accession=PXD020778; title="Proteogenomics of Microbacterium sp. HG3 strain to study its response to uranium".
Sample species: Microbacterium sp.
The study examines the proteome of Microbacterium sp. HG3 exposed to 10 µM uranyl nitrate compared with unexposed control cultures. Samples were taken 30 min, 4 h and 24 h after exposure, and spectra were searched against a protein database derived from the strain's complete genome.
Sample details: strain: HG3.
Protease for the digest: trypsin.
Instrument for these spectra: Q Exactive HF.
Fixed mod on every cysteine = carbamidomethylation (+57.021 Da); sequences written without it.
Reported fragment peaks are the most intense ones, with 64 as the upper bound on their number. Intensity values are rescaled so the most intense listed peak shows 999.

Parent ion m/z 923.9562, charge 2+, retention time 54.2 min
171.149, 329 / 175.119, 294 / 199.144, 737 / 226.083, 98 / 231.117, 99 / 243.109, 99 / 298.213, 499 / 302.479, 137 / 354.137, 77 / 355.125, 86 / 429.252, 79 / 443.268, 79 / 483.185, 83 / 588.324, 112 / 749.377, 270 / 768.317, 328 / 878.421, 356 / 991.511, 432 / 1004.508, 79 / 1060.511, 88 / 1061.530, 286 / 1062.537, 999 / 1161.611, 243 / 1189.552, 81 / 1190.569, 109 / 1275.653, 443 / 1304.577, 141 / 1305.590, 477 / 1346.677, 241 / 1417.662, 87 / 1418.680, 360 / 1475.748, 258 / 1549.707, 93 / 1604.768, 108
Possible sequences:
#1 VVVMLDEGGTQEYHLR at M+1 (confidence 80%)
Ions assigned: 199.144 b2, 298.213 b3, 1305.590 y11 iso1, 171.149 a2, 175.119 y1, 1304.577 y11, 588.324 y4, 1060.511 y9, 1417.662 y12, 1189.552 y10, 429.252 b4, 443.268 internal-VVML